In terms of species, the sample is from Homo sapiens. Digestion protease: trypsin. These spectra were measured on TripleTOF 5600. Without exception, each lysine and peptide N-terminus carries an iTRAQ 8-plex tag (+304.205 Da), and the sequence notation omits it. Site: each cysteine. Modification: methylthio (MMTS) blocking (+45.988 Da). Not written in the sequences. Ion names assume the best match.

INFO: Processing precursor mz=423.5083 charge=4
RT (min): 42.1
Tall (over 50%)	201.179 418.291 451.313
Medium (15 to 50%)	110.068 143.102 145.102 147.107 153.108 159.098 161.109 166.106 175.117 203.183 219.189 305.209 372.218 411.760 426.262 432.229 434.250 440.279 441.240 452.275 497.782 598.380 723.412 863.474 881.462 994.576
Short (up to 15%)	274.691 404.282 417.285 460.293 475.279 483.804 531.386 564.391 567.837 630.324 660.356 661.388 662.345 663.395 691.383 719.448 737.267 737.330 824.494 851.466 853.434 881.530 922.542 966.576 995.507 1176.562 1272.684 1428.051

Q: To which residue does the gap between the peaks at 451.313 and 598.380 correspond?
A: With a residue mass of 147.068, phenylalanine (F) matches the gap of 147.067.

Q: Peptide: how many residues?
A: 9 residues long.

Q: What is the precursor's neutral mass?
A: In daltons, 1690.004, from (m/z − 1.00728) × 4.

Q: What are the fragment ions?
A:
- 451.31: y1 +K
- 598.38: y2 +F
- 452.28: b1 +F
- 723.41: b3 +RD
- 881.46: b5 +AS
- 441.24: b5++
- 994.58: b6 +L
- 497.78: b6++
- 440.28: y5-H2O++
- 863.47: b5-H2O
- 432.23: b5-H2O++
- 305.21: whole tag

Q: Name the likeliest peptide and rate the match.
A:
  FRDASLVFK: near certain, 99%

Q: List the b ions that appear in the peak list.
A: b1, b3, b5 and b6.